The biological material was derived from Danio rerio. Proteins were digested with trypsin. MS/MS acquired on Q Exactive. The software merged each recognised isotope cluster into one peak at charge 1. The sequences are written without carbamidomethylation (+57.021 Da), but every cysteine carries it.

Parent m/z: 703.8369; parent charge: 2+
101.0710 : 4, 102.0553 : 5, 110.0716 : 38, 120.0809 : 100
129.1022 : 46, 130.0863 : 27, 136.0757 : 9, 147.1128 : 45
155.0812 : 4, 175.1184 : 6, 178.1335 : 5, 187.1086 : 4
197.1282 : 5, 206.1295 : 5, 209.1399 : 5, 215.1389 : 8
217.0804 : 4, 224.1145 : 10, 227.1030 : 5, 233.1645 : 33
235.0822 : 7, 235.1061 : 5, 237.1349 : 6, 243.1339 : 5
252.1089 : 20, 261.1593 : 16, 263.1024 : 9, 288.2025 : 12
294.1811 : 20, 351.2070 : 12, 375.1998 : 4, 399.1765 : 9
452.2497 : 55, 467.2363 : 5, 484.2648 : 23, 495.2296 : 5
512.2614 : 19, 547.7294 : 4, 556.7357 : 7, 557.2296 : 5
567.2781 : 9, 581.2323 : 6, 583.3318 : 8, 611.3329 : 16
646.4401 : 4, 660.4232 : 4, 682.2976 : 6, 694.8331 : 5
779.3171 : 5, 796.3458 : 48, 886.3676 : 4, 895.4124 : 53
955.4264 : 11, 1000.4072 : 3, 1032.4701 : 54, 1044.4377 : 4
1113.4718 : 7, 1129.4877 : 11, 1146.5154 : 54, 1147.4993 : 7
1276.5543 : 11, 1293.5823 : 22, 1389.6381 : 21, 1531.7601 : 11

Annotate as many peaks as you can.
147.1128 = y1+ +K, 294.1811 = y2+ +F, 452.2497 = y4+ +TG, 567.2781 = y5+ +D, 682.2976 = y6+ +D, 796.3458 = y7+ +N, 895.4124 = y8+ +V, 1032.4701 = y9+ +H, 1146.5154 = y10+ +N, 1293.5823 = y11+ +F, 261.1593 = b2+ +LF, 375.1998 = b3+ +N, 512.2614 = b4+ +H, 611.3329 = b5+ +V, 955.4264 = b8+ +NDD, 129.1022 = y1-H2O+, 130.0863 = y1-NH3+, 779.3171 = y7-NH3+, 1129.4877 = y10-NH3+, 1276.5543 = y11-NH3+, 495.2296 = b4-NH3+, 233.1645 = a2+, 484.2648 = a4+, 583.3318 = a5+, 694.8331 = parent-H2O++, 209.1399 = int. HV-CO, 217.0804 = int. DT, 224.1145 = int. NH-CO, 237.1349 = int. HV, 252.1089 = int. NH, 399.1765 = int. FNH, 110.0716 = imm H, 120.0809 = imm F

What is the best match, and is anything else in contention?
LFNHVNDDTGFK
How sure: near certain, 99%

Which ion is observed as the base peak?
m/z 120.0809: imm F, the immonium ion of phenylalanine.

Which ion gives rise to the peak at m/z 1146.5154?
At m/z 1146.5154 the ion is y10+, which denotes the last 10 residues (NHVNDDTGFK), charge 1+.

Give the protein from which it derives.
Annexin (anxa1c, Q804H0), residues 7 to 18.

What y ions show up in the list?
y1, y2, y4, y5, y6, y7, y8, y9, y10 and y11.